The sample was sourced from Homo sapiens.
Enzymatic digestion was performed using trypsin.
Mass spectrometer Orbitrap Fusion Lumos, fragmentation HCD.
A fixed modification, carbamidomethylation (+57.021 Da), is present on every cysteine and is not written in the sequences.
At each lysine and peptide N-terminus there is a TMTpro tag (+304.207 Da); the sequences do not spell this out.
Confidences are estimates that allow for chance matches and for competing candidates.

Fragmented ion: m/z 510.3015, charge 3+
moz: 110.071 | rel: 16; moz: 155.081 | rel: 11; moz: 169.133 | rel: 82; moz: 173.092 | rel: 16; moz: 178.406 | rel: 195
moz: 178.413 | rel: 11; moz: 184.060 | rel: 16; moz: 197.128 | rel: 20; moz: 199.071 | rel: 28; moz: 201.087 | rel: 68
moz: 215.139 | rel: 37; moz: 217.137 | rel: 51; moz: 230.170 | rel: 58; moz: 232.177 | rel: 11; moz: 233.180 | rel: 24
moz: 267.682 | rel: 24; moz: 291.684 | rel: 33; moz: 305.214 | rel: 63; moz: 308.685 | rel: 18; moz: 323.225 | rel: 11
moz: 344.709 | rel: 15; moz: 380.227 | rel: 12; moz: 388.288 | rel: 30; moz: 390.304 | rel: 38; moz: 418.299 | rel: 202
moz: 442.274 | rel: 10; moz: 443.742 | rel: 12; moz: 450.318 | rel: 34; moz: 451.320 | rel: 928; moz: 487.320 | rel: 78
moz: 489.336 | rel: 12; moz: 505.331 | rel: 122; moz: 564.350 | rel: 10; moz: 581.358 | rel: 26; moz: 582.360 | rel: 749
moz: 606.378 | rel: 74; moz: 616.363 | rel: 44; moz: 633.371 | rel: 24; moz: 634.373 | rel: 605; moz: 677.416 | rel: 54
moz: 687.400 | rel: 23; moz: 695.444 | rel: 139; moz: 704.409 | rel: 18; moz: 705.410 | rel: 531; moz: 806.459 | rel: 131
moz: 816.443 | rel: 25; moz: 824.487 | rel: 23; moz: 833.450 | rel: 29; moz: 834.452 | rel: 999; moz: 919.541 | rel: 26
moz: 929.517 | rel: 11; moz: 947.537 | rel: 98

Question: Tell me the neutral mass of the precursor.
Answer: First m/z − 1.00728, then × 3: 1527.883 Da.

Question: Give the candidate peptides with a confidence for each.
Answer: LSEAELMK [99%]

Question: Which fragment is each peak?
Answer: 834.452 is b5+, 451.320 is y1+, 582.360 is y2+, 634.373 is b3+, 705.410 is b4+, 418.299 is b1+, 695.444 is y3+, 806.459 is a5+, 505.331 is b2+, 947.537 is b6+, 487.320 is b2-H2O+, 606.378 is a3+, 201.087 is int EA, 305.214 is whole tag, 677.416 is a4+, 616.363 is b3-H2O+, 390.304 is a1+, 291.684 is y2++, 919.541 is a6+, 816.443 is b5-H2O+, 824.487 is y4+, 687.400 is b4-H2O+, 173.092 is int EA-CO, 929.517 is b6-H2O+, 564.350 is y2-H2O+

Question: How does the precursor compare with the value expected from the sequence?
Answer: -0.1 ppm, based on a calculated m/z of 510.3015.